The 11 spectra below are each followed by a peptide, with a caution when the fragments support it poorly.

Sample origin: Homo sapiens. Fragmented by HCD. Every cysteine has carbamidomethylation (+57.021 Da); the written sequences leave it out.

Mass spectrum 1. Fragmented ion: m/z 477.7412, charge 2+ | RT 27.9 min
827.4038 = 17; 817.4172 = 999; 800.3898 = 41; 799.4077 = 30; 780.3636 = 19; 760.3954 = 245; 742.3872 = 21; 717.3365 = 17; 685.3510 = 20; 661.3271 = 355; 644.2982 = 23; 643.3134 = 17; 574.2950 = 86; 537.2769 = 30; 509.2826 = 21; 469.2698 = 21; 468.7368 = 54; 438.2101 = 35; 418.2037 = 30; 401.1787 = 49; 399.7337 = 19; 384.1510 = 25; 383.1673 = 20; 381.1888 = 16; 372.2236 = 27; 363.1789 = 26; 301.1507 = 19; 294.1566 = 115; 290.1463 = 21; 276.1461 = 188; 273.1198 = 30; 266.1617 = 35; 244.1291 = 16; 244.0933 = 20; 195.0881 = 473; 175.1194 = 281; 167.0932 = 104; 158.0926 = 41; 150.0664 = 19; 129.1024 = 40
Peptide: HGVSGVQDR
Posterior probability: 0.99
Other candidates: nothing close
Mods: none
Elemental formula: C38H63N15O14
Precursor error: -0.0 ppm
Assignments:
158.0926,y_1-NH3
167.0932,a_2
175.1194,y_1
195.0881,b_2
244.0933,internal-QD
244.1291,internal-GVS
266.1617,a_3
273.1198,y_2-NH3
276.1461,b_3-H2O
290.1463,y_2
294.1566,b_3
301.1507,internal-GVSG
363.1789,b_4-H2O
381.1888,b_4
401.1787,y_3-NH3
418.2037,y_3
438.2101,b_5
468.7368,parent-H2O 2+
509.2826,a_6
537.2769,b_6
574.2950,y_5
643.3134,y_6-H2O
644.2982,y_6-NH3
661.3271,y_6
742.3872,y_7-H2O
760.3954,y_7
780.3636,b_8
799.4077,y_8-H2O
800.3898,y_8-NH3
817.4172,y_8

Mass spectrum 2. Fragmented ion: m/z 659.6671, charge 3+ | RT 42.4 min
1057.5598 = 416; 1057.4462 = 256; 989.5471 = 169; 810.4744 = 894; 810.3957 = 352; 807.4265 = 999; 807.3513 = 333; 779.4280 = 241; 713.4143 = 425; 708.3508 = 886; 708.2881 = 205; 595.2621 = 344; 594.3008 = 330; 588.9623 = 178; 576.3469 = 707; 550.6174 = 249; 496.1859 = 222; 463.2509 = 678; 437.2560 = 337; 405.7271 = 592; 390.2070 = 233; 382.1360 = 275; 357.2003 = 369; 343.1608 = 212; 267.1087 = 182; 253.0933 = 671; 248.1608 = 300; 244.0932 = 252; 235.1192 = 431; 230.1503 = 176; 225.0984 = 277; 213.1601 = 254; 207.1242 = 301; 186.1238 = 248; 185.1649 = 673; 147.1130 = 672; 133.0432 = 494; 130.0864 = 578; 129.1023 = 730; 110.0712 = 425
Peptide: LVDHENVISCPHLGASTK
Posterior probability: 0.90
Other candidates: nothing close
Mods: only the fixed ones
Elemental formula: C84H137N25O28S
Precursor error: +0.5 ppm
Assignments:
110.0712,Imm-H
129.1023,y_1-H2O
130.0864,y_1-NH3
133.0432,Imm-C(cam)
147.1130,y_1
185.1649,a_2
213.1601,b_2
230.1503,y_2-H2O
248.1608,y_2
343.1608,internal-ENV
357.2003,y_7 2+
382.1360,internal-DHE
405.7271,y_8 2+
463.2509,y_5

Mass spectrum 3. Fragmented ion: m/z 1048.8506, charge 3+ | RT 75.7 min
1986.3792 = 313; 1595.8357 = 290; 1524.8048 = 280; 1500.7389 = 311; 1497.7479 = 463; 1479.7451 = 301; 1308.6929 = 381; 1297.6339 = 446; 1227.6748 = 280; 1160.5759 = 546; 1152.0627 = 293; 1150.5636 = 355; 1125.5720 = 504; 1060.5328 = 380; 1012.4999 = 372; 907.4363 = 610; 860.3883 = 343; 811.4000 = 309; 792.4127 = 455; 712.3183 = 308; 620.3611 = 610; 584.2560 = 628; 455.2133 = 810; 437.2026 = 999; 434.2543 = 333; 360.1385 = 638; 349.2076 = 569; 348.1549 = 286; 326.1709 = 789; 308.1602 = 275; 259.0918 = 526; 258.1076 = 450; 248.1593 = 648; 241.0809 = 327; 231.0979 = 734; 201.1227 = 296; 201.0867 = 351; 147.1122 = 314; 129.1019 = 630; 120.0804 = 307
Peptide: [Gln->pyro-Glu]-QLTEEQIAEFKEAFSLFDKDGDGTITTK
Posterior probability: 0.99
Other candidates: nothing close
Mods: cyclisation to pyroglutamate on the N-terminus
Elemental formula: C140H214N32O50
Precursor error: +3.6 ppm
Assignments:
120.0804,Imm-F
129.1019,y_1-H2O
147.1122,y_1
201.0867,internal-AE
201.1227,internal-SL
231.0979,internal-TE
241.0809,internal-EE-H2O
248.1593,y_2
258.1076,internal-EQ
259.0918,internal-EE
308.1602,b_3-H2O
326.1709,b_3
348.1549,internal-AEF
349.2076,y_3
360.1385,internal-TEE
437.2026,b_4-H2O
455.2133,b_4
584.2560,b_5
620.3611,y_6
712.3183,b_6
792.4127,y_8
907.4363,y_9
1060.5328,y_19 2+
1150.5636,y_11
1152.0627,y_21-NH3 2+
1160.5759,y_21 2+
1297.6339,y_12
1479.7451,y_14-H2O
1497.7479,y_14
1500.7389,b_13

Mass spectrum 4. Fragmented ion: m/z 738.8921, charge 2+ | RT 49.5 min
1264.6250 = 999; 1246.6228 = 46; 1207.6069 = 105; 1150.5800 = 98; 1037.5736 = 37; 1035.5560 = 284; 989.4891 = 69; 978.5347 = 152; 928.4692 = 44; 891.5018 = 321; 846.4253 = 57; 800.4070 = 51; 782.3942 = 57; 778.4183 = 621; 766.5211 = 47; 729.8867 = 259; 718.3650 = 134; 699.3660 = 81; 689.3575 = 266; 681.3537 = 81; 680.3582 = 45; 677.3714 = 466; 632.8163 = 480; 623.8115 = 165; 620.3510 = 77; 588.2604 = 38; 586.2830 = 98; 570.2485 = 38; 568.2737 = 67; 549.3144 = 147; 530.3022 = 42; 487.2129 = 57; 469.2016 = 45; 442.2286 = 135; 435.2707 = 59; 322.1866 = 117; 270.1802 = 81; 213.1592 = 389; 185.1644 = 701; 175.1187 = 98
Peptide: VIGGDGSLTGANIFR
Posterior probability: 0.50
Other candidates: VIGGDGSLTGANLFR (0.50)
The I/L forms fit the peaks equally well.
Assignments for the leading candidate:
175.1187,y_1
185.1644,a_2
213.1592,b_2
270.1802,b_3
322.1866,y_2
435.2707,y_3
442.2286,b_5
549.3144,y_4
568.2737,b_7-H2O
586.2830,b_7
620.3510,y_5
623.8115,y_13-H2O 2+
632.8163,y_13 2+
677.3714,y_6
680.3582,y_14-H2O 2+
681.3537,b_8-H2O
689.3575,y_14 2+
699.3660,b_8
729.8867,parent-H2O 2+
778.4183,y_7
800.4070,b_9
891.5018,y_8
928.4692,b_11
978.5347,y_9
1035.5560,y_10
1150.5800,y_11
1207.6069,y_12
1246.6228,y_13-H2O
1264.6250,y_13

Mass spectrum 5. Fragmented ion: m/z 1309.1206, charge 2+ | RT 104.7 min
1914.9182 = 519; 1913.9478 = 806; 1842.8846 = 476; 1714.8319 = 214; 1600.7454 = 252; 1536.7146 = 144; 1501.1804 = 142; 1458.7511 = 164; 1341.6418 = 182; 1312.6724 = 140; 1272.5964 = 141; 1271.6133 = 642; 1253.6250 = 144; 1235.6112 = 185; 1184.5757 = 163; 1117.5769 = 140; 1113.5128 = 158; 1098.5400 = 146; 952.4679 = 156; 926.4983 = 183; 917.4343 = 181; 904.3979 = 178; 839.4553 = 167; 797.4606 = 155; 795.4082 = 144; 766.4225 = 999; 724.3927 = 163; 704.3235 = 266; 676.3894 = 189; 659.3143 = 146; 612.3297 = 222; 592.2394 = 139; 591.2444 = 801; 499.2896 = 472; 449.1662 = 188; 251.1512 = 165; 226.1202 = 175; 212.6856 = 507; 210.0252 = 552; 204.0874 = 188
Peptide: AAFDDAIAELDTLSEESYKDSTLI
Posterior probability: 0.90
Other candidates: nothing close
Mods: none
Elemental formula: C114H177N25O45
Precursor error: -2.4 ppm
Assignments:
449.1662,internal-AFDD
591.2444,b_6
676.3894,y_6
704.3235,b_7
839.4553,y_7
904.3979,b_9
926.4983,y_8
1098.5400,y_20-NH3 2+
1184.5757,y_10
1271.6133,y_11
1600.7454,y_14
1842.8846,y_16
1913.9478,y_17

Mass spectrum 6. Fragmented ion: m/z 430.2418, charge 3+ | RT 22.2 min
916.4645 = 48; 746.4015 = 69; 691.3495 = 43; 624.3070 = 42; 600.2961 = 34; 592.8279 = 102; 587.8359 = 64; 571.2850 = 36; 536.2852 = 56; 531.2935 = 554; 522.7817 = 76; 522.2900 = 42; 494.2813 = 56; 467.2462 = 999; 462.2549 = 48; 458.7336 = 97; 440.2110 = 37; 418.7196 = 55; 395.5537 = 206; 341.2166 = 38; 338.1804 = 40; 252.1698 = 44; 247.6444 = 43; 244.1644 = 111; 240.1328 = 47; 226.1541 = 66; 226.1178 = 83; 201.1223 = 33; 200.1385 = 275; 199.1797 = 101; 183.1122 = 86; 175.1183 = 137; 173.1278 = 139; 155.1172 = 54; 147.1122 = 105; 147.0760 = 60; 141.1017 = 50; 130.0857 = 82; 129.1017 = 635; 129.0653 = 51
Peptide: NIKPQVDRYR
Posterior probability: 0.99
Other candidates: nothing close
Mods: none
Elemental formula: C56H93N19O16
Precursor error: -0.9 ppm
Assignments:
175.1183,y_1
200.1385,a_2
226.1178,internal-PQ
226.1541,internal-KP
247.6444,y_3 2+
338.1804,y_2
418.7196,y_6 2+
440.2110,internal-PQVD
458.7336,y_7-NH3 2+
467.2462,y_7 2+
494.2813,y_3
522.2900,y_8-H2O 2+
522.7817,y_8-NH3 2+
531.2935,y_8 2+
587.8359,y_9 2+
691.3495,y_5-NH3
916.4645,y_7-NH3

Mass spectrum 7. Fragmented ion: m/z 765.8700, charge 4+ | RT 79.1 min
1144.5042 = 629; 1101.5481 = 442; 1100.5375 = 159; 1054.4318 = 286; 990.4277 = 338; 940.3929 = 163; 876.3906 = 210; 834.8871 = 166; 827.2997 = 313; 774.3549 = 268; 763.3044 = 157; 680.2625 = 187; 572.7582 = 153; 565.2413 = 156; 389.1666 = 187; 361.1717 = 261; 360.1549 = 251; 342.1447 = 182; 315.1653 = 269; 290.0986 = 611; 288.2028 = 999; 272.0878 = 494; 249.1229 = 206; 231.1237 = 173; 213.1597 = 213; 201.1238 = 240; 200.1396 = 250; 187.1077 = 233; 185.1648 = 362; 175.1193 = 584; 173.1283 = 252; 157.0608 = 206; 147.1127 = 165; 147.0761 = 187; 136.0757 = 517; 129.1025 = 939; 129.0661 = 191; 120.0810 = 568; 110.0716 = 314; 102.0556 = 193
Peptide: SSDVLVFDYTKHPSKPDPSGECNPDLR
Posterior probability: 0.90
Other candidates: nothing close
Mods: only the fixed ones
Elemental formula: C132H202N36O46S
Precursor error: +7.0 ppm
Assignments:
102.0556,Imm-E
110.0716,Imm-H
120.0810,Imm-F
136.0757,Imm-Y
147.0761,a_2
157.0608,b_2-H2O
175.1193,y_1
185.1648,internal-VL-CO
213.1597,internal-VL
272.0878,b_3-H2O
288.2028,y_2
290.0986,b_3
361.1717,a_4
389.1666,b_4
572.7582,y_10 2+
774.3549,y_6
834.8871,y_15 2+
1144.5042,y_10

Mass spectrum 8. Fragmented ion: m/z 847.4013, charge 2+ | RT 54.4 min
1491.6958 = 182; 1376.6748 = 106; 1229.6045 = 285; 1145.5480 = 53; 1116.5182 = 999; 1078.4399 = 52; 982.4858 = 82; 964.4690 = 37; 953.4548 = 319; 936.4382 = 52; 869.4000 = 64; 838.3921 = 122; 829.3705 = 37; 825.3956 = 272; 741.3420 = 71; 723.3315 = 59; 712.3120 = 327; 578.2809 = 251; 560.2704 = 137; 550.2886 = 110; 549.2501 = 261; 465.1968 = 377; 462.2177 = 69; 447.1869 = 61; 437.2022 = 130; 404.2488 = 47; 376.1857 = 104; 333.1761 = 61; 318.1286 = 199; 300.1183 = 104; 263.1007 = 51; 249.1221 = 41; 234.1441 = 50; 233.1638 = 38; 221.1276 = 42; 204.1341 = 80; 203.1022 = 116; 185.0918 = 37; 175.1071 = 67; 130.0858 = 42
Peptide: TTDFIYQLYSEEGK
Posterior probability: 0.99
Other candidates: nothing close
Mods: none
Elemental formula: C77H112N16O27
Precursor error: -0.1 ppm
Assignments:
130.0858,y_1-NH3
175.1071,a_2
185.0918,b_2-H2O
203.1022,b_2
204.1341,y_2
263.1007,internal-DF
300.1183,b_3-H2O
318.1286,b_3
333.1761,y_3
376.1857,internal-DFI
437.2022,a_4
447.1869,b_4-H2O
462.2177,y_4
465.1968,b_4
549.2501,y_5
550.2886,a_5
560.2704,b_5-H2O
578.2809,b_5
712.3120,y_6
723.3315,b_6-H2O
741.3420,b_6
825.3956,y_7
838.3921,parent-H2O 2+
869.4000,b_7
953.4548,y_8
964.4690,b_8-H2O
982.4858,b_8
1116.5182,y_9
1145.5480,b_9
1229.6045,y_10
1376.6748,y_11
1491.6958,y_12

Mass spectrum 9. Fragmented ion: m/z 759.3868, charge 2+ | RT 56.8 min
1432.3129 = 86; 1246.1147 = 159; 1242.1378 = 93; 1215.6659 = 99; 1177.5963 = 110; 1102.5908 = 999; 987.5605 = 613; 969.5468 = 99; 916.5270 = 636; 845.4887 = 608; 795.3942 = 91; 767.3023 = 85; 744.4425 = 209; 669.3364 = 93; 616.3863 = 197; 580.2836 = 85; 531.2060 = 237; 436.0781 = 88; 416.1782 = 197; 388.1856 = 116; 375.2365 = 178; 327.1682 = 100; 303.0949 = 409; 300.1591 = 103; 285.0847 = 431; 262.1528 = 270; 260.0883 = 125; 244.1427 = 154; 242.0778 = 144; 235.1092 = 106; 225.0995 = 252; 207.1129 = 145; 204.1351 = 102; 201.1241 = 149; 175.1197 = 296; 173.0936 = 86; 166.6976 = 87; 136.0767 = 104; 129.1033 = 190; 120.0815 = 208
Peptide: [Carbamyl]-GSDLDAATQQLLSR
Posterior probability: 0.99
Other candidates: nothing close
Mods: carbamylation on the N-terminus
Elemental formula: C61H104N20O25
Precursor error: +7.2 ppm
Assignments:
173.0936,internal-AT
175.1197,y_1
201.1241,internal-LS
244.1427,y_2-H2O
262.1528,y_2
285.0847,b_3-H2O
300.1591,internal-LDA
303.0949,b_3
375.2365,y_3
388.1856,a_4
416.1782,b_4
531.2060,b_5
616.3863,y_5
744.4425,y_6
845.4887,y_7
916.5270,y_8
969.5468,y_9-H2O
987.5605,y_9
1102.5908,y_10
1215.6659,y_11

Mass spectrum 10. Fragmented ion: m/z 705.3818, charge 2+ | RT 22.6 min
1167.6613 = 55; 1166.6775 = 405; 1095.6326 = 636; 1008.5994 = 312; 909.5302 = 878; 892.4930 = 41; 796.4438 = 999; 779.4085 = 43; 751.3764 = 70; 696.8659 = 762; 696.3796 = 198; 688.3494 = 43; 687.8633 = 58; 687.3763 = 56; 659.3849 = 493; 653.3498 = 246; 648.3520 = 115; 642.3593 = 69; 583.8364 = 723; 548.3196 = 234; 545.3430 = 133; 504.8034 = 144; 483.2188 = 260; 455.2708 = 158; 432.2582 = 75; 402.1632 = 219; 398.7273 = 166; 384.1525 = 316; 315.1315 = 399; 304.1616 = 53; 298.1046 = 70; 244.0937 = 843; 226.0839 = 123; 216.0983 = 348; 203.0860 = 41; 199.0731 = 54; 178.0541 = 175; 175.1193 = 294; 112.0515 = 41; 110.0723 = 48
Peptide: NEASVLHNLKER
Posterior probability: 0.99
Other candidates: nothing close
Mods: none
Elemental formula: C59H100N20O20
Precursor error: +4.8 ppm
Assignments:
110.0723,Imm-H
175.1193,y_1
216.0983,a_2
226.0839,b_2-H2O
244.0937,b_2
298.1046,b_3-NH3
304.1616,y_2
315.1315,b_3
384.1525,b_4-H2O
398.7273,y_6 2+
402.1632,b_4
432.2582,y_3
455.2708,y_7 2+
483.2188,b_5-H2O
504.8034,y_8 2+
545.3430,y_4
548.3196,y_9 2+
583.8364,y_10 2+
642.3593,y_5-NH3
659.3849,y_5
696.3796,parent-H2O 2+
696.8659,parent-NH3 2+
751.3764,b_7
796.4438,y_6
909.5302,y_7
1008.5994,y_8
1095.6326,y_9
1166.6775,y_10

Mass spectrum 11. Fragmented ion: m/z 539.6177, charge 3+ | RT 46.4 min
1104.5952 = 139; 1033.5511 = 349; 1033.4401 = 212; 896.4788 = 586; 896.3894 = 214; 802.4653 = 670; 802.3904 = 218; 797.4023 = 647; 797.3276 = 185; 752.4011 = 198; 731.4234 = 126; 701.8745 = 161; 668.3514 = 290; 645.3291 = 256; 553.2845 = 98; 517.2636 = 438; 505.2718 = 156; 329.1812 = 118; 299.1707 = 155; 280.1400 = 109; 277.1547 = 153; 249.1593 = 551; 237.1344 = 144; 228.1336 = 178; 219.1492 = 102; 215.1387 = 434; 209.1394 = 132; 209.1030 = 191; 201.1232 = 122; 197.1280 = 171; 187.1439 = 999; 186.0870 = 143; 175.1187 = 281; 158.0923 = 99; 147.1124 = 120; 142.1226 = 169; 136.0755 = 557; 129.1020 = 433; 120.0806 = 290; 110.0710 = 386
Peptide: ITINAAHVEYSTAAR
Posterior probability: 0.90
Other candidates: nothing close
Mods: none
Elemental formula: C70H113N21O23
Precursor error: -0.3 ppm
Assignments:
110.0710,Imm-H
136.0755,Imm-Y
158.0923,y_1-NH3
175.1187,y_1
187.1439,a_2
197.1280,b_2-H2O
215.1387,b_2
280.1400,internal-AAH
299.1707,internal-INA
329.1812,internal-TIN
505.2718,y_5
517.2636,y_9 2+
802.4653,b_8-H2O